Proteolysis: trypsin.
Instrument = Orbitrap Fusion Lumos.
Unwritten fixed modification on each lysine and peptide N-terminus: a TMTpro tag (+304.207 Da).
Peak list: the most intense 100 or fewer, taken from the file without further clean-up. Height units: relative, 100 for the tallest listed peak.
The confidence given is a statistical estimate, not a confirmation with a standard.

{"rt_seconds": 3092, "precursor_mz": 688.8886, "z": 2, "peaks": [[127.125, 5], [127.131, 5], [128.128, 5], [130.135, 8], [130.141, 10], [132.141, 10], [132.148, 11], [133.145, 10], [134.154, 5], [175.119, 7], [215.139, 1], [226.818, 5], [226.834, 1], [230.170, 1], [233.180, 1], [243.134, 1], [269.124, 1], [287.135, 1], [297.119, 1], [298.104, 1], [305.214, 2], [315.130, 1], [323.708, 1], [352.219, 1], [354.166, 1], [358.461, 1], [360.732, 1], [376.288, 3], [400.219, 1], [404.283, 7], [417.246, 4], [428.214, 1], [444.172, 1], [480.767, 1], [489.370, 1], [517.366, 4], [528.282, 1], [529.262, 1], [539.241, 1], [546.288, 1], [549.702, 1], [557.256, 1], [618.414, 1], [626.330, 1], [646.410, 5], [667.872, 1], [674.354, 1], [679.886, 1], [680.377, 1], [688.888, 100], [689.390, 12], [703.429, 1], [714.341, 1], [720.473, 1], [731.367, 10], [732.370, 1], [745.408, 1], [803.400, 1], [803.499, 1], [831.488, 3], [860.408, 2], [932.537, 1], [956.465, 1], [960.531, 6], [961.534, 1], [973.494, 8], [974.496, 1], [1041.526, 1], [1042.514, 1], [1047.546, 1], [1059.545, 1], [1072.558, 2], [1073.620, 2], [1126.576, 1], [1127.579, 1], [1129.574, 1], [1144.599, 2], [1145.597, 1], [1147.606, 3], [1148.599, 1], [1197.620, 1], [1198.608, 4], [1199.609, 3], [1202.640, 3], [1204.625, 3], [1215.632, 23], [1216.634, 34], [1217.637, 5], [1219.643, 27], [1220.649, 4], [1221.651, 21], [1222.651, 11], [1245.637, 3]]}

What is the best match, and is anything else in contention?
VLEGQEIER
How sure: secure, 99%
Lower-ranked matches: none found

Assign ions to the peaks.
[(175.119, "y1"), (417.246, "y3"), (546.288, "y4"), (731.367, "y6"), (860.408, "y7"), (973.494, "y8"), (404.283, "b1"), (517.366, "b2"), (646.410, "b3"), (703.429, "b4"), (831.488, "b5"), (960.531, "b6"), (1073.620, "b7"), (287.135, "y2-NH3"), (400.219, "y3-NH3"), (528.282, "y4-H2O"), (529.262, "y4-NH3"), (714.341, "y6-NH3"), (956.465, "y8-NH3"), (376.288, "a1"), (489.370, "a2"), (618.414, "a3"), (803.499, "a5"), (932.537, "a6"), (679.886, "p-H2O 2+"), (680.377, "p-NH3 2+"), (688.888, "p 2+"), (297.119, "EGQ-H2O internal"), (315.130, "EGQ internal"), (428.214, "LEGQ internal"), (444.172, "EGQE internal"), (305.214, "whole tag"), (127.125, "reporter ion"), (127.131, "reporter ion"), (128.128, "reporter ion"), (130.135, "reporter ion"), (130.141, "reporter ion"), (132.141, "reporter ion"), (132.148, "reporter ion"), (133.145, "reporter ion"), (134.154, "reporter ion"), (689.390, "p 2+ 13C"), (732.370, "y6 13C"), (961.534, "b6 13C"), (974.496, "y8 13C")]

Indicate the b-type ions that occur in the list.
b1, b2, b3, b4, b5, b6 and b7.